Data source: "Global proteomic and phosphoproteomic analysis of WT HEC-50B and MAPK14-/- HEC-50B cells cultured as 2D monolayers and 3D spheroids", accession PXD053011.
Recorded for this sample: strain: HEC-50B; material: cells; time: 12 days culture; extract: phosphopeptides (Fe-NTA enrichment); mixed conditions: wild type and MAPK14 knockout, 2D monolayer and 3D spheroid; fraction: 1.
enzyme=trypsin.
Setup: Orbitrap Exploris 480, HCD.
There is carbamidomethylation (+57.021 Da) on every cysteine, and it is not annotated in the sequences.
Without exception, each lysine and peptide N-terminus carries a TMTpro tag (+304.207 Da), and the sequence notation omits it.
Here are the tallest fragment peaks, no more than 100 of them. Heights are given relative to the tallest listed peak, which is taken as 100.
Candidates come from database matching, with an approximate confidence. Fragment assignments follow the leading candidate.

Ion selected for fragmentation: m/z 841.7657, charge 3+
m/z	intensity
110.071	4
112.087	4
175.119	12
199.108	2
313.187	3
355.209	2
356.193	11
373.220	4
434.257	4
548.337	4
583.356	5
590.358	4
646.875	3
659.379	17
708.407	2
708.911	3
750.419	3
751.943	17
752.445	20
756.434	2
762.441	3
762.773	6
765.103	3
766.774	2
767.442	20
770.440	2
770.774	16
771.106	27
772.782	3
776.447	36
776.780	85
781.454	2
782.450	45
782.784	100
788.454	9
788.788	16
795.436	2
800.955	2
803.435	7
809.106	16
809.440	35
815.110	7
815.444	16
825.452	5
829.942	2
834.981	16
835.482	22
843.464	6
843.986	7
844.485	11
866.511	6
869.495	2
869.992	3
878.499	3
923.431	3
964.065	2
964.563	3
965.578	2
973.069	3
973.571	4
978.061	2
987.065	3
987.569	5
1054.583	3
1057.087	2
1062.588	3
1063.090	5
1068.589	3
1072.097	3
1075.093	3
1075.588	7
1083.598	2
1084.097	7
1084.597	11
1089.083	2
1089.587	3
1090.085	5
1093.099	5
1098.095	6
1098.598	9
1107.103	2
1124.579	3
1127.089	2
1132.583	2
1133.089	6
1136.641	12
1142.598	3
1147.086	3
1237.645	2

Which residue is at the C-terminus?
R, that is, arginine.

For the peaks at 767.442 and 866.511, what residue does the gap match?
Gap: 99.069 | Match: valine (V) | Residue mass: 99.068

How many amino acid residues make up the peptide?
A total of 19 residues.

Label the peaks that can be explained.
* 112.087 = imm. R-17
* 175.119 = y1
* 313.187 = internal NVV
* 355.209 = y3-18
* 356.193 = y3-17
* 373.220 = y3
* 434.257 = b1
* 583.356 = y5
* 590.358 = b2
* 646.875 = y12^2+
* 659.379 = b3-98
* 750.419 = y7-17
* 751.943 = y14^2+
* 752.445 = y14^2+ 13C
* 756.434 = b4-98
* 767.442 = y7
* 809.106 = precursor-98^3+
* 809.440 = precursor-98^3+ 13C
* 829.942 = b12-98^2+
* 834.981 = y16-98^2+
* 835.482 = y16-98^2+ 13C
* 866.511 = y8
* 923.431 = b5-98
* 965.578 = y9
* 1062.588 = y10-17
* 1136.641 = y11

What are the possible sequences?
1. ERS[Phospho]PS[Phospho]PLRGNVVPSPLPTR	near certain

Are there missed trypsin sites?
Count: 2. Location: after R2 and R8.

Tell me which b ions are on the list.
b1 and b2.